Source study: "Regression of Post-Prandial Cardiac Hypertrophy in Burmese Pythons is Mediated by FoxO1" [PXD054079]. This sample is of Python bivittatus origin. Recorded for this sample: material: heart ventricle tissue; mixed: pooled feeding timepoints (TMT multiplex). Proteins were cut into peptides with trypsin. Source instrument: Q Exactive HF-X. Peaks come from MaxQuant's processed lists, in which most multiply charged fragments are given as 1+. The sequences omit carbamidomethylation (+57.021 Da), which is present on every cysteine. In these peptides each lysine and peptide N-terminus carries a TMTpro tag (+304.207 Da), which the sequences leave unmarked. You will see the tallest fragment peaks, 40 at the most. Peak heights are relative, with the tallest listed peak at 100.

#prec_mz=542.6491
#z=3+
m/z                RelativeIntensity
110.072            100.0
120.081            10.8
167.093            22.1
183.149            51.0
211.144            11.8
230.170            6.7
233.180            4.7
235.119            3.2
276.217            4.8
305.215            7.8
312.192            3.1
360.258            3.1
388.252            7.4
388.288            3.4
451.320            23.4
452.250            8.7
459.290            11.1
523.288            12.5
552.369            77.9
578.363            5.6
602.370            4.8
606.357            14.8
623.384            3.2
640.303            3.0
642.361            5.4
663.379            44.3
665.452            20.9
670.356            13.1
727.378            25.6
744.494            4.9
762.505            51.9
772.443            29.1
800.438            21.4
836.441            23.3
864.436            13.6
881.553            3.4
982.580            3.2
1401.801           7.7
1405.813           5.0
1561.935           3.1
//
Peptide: M(+15.99)AFGHPITK
P(correct): 99%
Alternative assignments: n/a
PTMs: oxidation on M1
Molecular formula: C62[13C]14H122N14[15N]4O18S
Calculated monoisotopic mass: 1624.9256 Da
Error: -0.1 ppm
Cleavages seen: 8 of 8
Source protein: Short-chain specific acyl-CoA dehydrogenase, mitochondrial (ACADS, A0A9F5IRZ8)
Location: 264-272
Protein's organism: Python bivittatus
Neutral mass: 1624.925 Da
Residues the ladder does not order: none
Fragment annotation: 110.072 is Imm-H, 120.081 is Imm-F, 183.149 is int PI-CO, 211.144 is int PI, 235.119 is int HP, 305.215 is intact tag, 312.192 is int PIT, 451.320 is y1, 452.250 is b1, 459.290 is b2-CH4SO, 523.288 is b2, 552.369 is y2, 606.357 is b3-CH4SO, 642.361 is a3, 663.379 is b4-CH4SO, 665.452 is y3, 670.356 is b3, 727.378 is b4, 744.494 is y4-H2O, 762.505 is y4, 800.438 is b5-CH4SO, 836.441 is a5, 864.436 is b5, 881.553 is y5-H2O